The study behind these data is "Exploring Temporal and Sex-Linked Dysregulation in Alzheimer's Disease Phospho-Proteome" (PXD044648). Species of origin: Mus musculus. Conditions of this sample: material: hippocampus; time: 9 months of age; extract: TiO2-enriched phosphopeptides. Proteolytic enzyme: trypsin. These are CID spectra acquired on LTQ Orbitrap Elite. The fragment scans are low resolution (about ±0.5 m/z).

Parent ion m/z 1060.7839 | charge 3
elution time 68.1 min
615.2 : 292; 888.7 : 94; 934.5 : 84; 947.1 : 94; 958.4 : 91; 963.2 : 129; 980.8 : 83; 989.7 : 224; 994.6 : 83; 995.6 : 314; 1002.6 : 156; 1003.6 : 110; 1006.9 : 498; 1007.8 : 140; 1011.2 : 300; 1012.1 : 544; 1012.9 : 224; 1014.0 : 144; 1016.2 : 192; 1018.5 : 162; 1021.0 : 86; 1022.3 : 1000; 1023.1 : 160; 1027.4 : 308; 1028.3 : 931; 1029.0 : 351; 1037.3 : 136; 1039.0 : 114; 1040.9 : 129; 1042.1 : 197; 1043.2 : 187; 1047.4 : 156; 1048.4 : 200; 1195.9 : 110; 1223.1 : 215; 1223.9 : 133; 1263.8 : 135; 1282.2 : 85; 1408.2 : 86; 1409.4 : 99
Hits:
- S[Phospho]SASELRRDSLTS[Phospho]PEDELGAEVGDEAGDK (doubtful)
- SS[Phospho]ASELRRDSLTS[Phospho]PEDELGAEVGDEAGDK (doubtful)
- SSAS[Phospho]ELRRDSLTS[Phospho]PEDELGAEVGDEAGDK (doubtful)
- SSASELRRDS[Phospho]LTS[Phospho]PEDELGAEVGDEAGDK (doubtful)
Assignments, taking the likeliest candidate: 1011.2: b17(2+), 1012.1: b28(3+), 1018.5: b18-H3PO4(2+), 1028.3: precursor-H3PO4(3+), 1047.4: y11, 1195.9: b21(2+), 1263.8: y23(2+)